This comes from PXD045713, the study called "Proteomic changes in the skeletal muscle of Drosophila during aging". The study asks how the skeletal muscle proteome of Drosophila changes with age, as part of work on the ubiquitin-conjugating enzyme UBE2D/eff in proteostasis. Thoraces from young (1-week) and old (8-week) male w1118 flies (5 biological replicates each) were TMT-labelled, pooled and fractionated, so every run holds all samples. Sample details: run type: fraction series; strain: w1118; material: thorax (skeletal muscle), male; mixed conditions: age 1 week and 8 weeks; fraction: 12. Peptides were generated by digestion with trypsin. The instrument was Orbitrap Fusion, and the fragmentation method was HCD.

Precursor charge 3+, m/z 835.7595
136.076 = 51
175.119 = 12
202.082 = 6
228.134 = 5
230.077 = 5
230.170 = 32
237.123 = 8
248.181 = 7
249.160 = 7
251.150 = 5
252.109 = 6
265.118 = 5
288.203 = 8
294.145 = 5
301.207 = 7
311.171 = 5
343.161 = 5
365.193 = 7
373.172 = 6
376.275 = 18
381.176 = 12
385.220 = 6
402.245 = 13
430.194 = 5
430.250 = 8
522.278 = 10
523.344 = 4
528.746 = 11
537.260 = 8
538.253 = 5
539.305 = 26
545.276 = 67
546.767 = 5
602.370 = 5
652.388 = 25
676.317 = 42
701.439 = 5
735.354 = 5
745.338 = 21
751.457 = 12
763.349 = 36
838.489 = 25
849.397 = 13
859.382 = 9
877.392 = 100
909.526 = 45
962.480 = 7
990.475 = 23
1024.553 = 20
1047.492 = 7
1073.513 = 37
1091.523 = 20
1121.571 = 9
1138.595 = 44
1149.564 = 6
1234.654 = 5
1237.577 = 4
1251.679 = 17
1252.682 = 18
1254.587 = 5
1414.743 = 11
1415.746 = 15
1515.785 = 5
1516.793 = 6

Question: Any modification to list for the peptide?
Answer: Yes, the peptide carries a TMT 6/10/11-plex tag on the N-terminus.

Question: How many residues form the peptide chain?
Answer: 20 amino acid residues.

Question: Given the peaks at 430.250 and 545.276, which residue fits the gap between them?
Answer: Between the peaks lies a gap of 115.026, matching aspartate (D), for which the residue mass is 115.027.

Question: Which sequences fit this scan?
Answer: (+229.16)-AEDMSNLTYLNDASVLHNLR
Estimated confidence: 99%
Other candidates: none close

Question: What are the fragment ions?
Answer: b6+ 877.392, b3+ 545.276, Imm-Y 136.076, y8+ 909.526, y10+ 1138.595, b4+ 676.317, b8-H2O+ 1073.513, b5+ 763.349, whole tag 230.170, y4+ 539.305, y5+ 652.388, y7+ 838.489, b7+ 990.475, b5-H2O+ 745.338, b8+ 1091.523, y9+ 1024.553, y11+ isotope 1252.682, y11+ 1251.679, y12+ isotope 1415.746, y3+ 402.245, a6+ 849.397, y1+ 175.119, y6+ 751.457, y12+ 1414.743, y4-NH3+ 522.278, b6-H2O+ 859.382, y10-NH3+ 1121.571, TY-CO internal 237.123, b2+ 430.250, y2+ 288.203, a7+ 962.480, LHN internal 365.193, b1+ 301.207, HN internal 252.109, DASV internal 373.172, y3-NH3+ 385.220, SN internal 202.082, y13+ isotope 1516.793, ND internal 230.077, a5+ 735.354, NL internal 228.134, TY internal 265.118, LND internal 343.161, LH internal 251.150, y13+ 1515.785, y11-NH3+ 1234.654, b9+ 1254.587